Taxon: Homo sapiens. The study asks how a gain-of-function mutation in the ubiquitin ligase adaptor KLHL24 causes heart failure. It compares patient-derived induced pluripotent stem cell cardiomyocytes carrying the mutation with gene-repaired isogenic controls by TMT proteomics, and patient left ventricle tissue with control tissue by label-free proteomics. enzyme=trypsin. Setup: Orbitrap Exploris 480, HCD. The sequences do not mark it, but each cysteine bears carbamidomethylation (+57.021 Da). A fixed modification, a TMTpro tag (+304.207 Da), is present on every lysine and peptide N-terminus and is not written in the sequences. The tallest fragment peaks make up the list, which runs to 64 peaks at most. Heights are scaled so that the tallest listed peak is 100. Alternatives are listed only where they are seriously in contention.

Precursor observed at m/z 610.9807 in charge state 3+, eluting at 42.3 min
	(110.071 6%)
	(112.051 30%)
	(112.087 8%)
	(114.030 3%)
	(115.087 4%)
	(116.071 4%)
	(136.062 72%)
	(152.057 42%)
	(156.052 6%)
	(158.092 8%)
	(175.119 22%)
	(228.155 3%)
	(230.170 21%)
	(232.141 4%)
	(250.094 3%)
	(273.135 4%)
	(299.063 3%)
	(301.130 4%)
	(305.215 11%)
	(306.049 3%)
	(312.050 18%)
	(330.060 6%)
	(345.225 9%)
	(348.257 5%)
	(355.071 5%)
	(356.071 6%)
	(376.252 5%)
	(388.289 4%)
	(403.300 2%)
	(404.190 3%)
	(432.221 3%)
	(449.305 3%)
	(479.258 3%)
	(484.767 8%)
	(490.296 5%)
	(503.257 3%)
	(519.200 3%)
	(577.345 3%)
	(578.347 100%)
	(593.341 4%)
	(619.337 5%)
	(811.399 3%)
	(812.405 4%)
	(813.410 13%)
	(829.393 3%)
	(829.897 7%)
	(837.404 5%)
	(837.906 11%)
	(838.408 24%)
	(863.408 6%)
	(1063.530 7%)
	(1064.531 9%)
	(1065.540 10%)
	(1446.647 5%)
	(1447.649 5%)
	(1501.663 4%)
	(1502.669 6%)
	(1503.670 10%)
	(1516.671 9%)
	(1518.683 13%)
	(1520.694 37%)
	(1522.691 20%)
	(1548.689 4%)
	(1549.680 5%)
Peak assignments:
175.119 y1+ +R
484.767 y5++
376.252 b1+ +A
490.296 b2+ +N
619.337 b3+ +E
863.408 b5+ +ED
158.092 y1-NH3+
519.200 y4-NH3+
1065.540 y6-H2O+
348.257 a1+
112.087 Imm-R-NH3
305.215 whole tag
Proposed peptide: ANEEDKNCSR
Chance of being right: 90%
PTMs: only the fixed ones | Calculated mass: 1829.9187 Da | Precursor mass error: +0.9 ppm | Explained intensity: 14% | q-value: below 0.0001 | Protein match: E3 ubiquitin-protein ligase MYCBP2 (MYCBP2, O75592) | Precursor neutral mass: 1829.920 Da | Residues the ladder does not order: E4-D5, K6-S9